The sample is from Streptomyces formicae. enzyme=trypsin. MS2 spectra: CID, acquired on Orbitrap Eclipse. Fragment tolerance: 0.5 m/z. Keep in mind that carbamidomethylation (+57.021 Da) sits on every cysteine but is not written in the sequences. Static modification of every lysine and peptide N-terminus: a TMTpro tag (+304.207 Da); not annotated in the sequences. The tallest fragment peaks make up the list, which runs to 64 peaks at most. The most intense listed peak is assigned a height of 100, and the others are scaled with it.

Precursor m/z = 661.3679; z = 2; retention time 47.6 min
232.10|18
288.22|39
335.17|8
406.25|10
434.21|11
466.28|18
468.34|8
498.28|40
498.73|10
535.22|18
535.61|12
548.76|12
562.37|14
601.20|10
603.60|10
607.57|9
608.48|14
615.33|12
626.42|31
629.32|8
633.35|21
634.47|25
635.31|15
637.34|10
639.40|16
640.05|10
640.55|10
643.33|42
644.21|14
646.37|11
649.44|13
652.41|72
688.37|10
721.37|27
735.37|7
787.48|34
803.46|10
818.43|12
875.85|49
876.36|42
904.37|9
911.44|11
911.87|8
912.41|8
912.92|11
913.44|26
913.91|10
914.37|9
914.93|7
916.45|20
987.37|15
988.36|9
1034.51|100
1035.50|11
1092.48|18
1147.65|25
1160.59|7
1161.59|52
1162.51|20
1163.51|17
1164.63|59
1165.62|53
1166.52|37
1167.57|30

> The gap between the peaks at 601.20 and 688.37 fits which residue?
With a residue mass of 87.03, serine (S) matches the gap of 87.17.

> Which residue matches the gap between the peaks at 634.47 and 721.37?
Observed 86.90, residue mass 87.03, matched to serine (S).

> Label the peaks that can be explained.
288.22  y2
406.25  b1
535.22  b2
601.20  y5
634.47  b3
652.41  parent-H2O++
688.37  y6
721.37  b4
787.48  y7
818.43  b5
916.45  y8
1034.51  b7
1035.50  b7 iso1
1147.65  b8

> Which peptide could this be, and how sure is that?
TEVSPSEIR - 0.99